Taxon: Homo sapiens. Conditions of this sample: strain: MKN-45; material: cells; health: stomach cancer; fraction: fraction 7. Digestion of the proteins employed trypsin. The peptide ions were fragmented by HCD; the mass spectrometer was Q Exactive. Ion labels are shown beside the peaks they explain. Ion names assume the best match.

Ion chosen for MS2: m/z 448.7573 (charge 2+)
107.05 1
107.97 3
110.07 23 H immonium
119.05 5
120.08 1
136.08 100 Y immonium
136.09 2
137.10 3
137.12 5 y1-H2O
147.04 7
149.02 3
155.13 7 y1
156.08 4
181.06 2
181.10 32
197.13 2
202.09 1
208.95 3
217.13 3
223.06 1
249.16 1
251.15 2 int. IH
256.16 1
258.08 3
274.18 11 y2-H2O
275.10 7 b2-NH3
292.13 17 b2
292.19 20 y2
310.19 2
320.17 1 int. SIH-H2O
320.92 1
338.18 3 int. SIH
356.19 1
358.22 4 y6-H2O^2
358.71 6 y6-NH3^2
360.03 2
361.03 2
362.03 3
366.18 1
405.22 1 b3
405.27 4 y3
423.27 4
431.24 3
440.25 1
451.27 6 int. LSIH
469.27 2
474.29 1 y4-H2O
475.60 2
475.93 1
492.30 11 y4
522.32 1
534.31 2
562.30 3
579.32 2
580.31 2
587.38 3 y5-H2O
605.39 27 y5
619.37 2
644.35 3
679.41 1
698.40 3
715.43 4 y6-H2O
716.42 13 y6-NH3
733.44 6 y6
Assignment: YQLSIHK(+8.01) [very high]
Calculated mass: 895.5007 Da
Mass error: -0.7 ppm
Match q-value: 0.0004
Neutral mass: 895.500 Da
Residues the ladder does not order: none